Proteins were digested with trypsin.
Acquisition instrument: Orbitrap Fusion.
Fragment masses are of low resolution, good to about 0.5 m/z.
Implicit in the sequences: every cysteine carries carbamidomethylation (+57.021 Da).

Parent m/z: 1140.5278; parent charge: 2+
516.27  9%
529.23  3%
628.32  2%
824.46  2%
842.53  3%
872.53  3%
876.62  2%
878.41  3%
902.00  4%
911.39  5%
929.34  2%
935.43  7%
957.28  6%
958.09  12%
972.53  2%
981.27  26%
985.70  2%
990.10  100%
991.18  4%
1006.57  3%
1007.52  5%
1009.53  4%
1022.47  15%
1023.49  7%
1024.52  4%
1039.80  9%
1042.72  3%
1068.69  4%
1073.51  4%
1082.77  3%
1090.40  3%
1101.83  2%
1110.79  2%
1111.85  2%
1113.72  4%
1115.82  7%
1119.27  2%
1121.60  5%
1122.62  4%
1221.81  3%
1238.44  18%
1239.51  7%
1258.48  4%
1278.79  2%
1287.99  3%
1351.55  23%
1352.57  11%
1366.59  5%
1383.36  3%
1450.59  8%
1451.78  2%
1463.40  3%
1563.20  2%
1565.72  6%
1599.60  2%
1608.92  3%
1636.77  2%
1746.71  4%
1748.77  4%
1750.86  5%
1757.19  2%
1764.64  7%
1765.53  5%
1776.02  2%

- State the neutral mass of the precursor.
  Neutral mass = 2 × (m/z − 1.00728) = 2279.041 Da.

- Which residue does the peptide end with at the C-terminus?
  Lysine (K).

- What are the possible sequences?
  {"TTVPMNADVLTDSGTNM(ox)PSQGK": "99%"}

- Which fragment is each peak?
  y_5 516.27
y_8 +TNM(ox) 878.41
y_9 +G 935.43
y_10 +S 1022.47
y_12 +TD 1238.44
y_13 +L 1351.55
y_14 +V 1450.59
y_15 +D 1565.72
y_16 +A 1636.77
y_17 +N 1750.86
y_19^2+ +PM 990.10
y_20^2+ +V 1039.80
b_9 929.34
b_12 +LTD 1258.48
b_17 1764.64
y_19-H2O^2+ 981.27
b_9-H2O 911.39
b_16-H2O 1599.60
b_17-H2O 1746.71
y_10 isotope 1023.49
y_12 isotope 1239.51
y_13 isotope 1352.57
y_14 isotope 1451.78
b_17 isotope 1765.53

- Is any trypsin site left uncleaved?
  No missed cleavages.

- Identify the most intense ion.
  m/z 990.10 is due to y_19^2+, that is, the last 19 residues (PMNADVLTDSGTNMPSQGK), charge 2+.

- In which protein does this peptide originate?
  glucan endo-1,3-beta-D-glucosidase (KP509_33G048900, A0A8T2QPE7), residues 164 to 185.

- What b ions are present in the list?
  b9, b12 and b17.